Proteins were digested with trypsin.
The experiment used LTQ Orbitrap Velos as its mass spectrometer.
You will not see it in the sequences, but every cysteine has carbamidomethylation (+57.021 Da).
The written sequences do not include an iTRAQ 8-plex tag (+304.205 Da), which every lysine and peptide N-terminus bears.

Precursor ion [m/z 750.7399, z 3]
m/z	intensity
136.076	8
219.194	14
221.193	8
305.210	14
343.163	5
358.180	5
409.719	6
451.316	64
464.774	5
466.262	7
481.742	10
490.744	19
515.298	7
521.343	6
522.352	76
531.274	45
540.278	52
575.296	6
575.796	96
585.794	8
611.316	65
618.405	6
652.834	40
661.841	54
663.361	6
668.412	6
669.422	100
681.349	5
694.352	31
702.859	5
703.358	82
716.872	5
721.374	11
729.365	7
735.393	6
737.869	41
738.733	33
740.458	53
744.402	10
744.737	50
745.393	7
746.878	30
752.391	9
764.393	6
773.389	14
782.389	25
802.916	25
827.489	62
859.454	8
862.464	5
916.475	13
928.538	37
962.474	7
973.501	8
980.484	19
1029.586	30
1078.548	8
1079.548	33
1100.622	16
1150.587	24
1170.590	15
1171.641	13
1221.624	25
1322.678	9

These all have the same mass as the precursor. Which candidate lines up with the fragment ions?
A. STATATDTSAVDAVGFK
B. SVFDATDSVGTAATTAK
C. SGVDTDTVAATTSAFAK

C
Matched b and y ions: 1 for A, 3 for B and 16 for C.

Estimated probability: 99%
Marked peaks:
| m/z | ion |
|---|---|
| 305.210 | tag ion |
| 451.316 | y1 |
| 464.774 | y6++ |
| 515.298 | y7++ |
| 522.352 | y2 |
| 663.361 | b4 |
| 669.422 | y3 |
| 735.393 | y12-NH3++ |
| 740.458 | y4 |
| 744.737 | prec-H2O+++ |
| 827.489 | y5 |
| 928.538 | y6 |
| 962.474 | b7-H2O |
| 980.484 | b7 |
| 1029.586 | y7 |
| 1079.548 | b8 |
| 1100.622 | y8 |
| 1150.587 | b9 |
| 1221.624 | b10 |
| 1322.678 | b11 |